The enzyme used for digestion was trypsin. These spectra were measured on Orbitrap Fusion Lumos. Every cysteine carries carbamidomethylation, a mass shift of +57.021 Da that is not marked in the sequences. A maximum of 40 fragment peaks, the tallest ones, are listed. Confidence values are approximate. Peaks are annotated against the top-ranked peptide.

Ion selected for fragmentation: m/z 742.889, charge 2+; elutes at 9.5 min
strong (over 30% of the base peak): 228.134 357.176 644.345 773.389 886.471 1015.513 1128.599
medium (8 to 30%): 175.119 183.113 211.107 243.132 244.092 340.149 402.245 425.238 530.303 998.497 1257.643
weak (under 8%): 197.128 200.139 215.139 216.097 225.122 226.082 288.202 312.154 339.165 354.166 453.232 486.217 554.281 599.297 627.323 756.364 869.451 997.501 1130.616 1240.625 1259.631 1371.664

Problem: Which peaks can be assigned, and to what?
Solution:
175.119 y(1) +R
288.202 y(2) +L
402.245 y(3) +N
530.303 y(4) +Q
644.345 y(5) +N
773.389 y(6) +E
886.471 y(7) +L
1015.513 y(8) +E
1128.599 y(9) +L
1257.643 y(10) +E
228.134 b(2) +LN
357.176 b(3) +E
599.297 b(5) +LE
627.323 y(5)-17
756.364 y(6)-17
869.451 y(7)-17
997.501 y(8)-18
1240.625 y(10)-17
211.107 b(2)-17
339.165 b(3)-18
340.149 b(3)-17
453.232 b(4)-17
200.139 a(2)
215.139 internal EL-28
216.097 internal NE-28
225.122 internal EL-18
226.082 internal NE-18
243.132 internal EL
244.092 internal NE
486.217 internal NELE

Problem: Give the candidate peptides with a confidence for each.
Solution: LNELELENQNLR, very high

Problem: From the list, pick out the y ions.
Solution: y1, y2, y3, y4, y5, y6, y7, y8, y9 and y10.

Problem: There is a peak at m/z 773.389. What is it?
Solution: It is y(6) at m/z 773.389: the last 6 residues (ENQNLR), charge 1+.

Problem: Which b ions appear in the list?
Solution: b2, b3 and b5.

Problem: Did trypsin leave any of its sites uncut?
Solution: Zero missed sites.